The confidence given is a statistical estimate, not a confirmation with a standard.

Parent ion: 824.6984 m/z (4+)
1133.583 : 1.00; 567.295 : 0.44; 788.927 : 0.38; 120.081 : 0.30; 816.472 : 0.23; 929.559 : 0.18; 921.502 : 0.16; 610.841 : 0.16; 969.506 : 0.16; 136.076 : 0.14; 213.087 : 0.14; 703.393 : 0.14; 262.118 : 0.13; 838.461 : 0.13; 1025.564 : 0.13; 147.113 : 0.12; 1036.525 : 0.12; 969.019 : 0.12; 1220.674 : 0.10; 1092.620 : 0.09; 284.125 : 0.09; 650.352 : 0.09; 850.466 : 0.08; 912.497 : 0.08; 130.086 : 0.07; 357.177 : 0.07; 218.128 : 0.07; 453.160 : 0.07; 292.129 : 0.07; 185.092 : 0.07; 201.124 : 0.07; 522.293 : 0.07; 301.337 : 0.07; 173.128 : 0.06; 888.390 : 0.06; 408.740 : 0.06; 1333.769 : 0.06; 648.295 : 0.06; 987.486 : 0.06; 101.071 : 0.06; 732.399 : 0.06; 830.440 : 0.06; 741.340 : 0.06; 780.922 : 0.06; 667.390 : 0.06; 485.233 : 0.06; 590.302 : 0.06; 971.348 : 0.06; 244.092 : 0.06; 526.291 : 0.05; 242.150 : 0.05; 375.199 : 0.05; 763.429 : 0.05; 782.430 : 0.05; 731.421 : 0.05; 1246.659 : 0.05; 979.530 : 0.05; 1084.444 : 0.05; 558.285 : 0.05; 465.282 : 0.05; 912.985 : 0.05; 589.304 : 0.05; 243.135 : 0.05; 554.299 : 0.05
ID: LPINHQIIYQLQDVFNLLPDASLQEFVK
Certainty: 99%
Chemical formula: C154H239N37O43
Calculated mass: 3294.7652 Da
Intensity explained: 81%
Cleavages seen: 19 of 27
Source protein: 26S proteasome non-ATPase regulatory subunit 7 (Psmd7, P26516)
Organism: Mus musculus
Observed mass: 3294.764 Da
Stretches of unproven order: L1-Q6, F15-N16, E25-V27
Ions assigned:
101.071	imm Q
120.081	imm F
130.086	y1-NH3
136.076	imm Y
147.113	y1
173.128	internal-SL-CO
185.092	internal-PD-CO
201.124	internal-SL
213.087	internal-PD
242.150	internal-QI
244.092	internal-QD
262.118	internal-FN
284.125	internal-PDA
292.129	internal-YQ
357.177	internal-LQD
408.740	b7(2+)
465.282	b8(2+)
485.233	internal-QLQD
522.293	y4
558.285	y10-H2O(2+)
567.295	y10(2+)
590.302	internal-PINHQ
610.841	b10(2+)
650.352	y5
667.390	b11(2+)
703.393	b6
731.421	b12(2+)
763.429	y6
788.927	b13(2+)
816.472	b7
838.461	b14(2+)
850.466	y7
921.502	y8
929.559	b8
969.019	b16(2+)
1025.564	b17(2+)
1036.525	y9
1092.620	b9
1133.583	y10
1220.674	b10
1246.659	y11
1333.769	b11

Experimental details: The sample was prepared from Mus musculus. Sample details: strain: C57BL/10J; extract: SDS lysate, MED FASP LysC and trypsin digest. Digestion enzyme: trypsin. Instrument used: Q Exactive HF. Fragmentation used: HCD.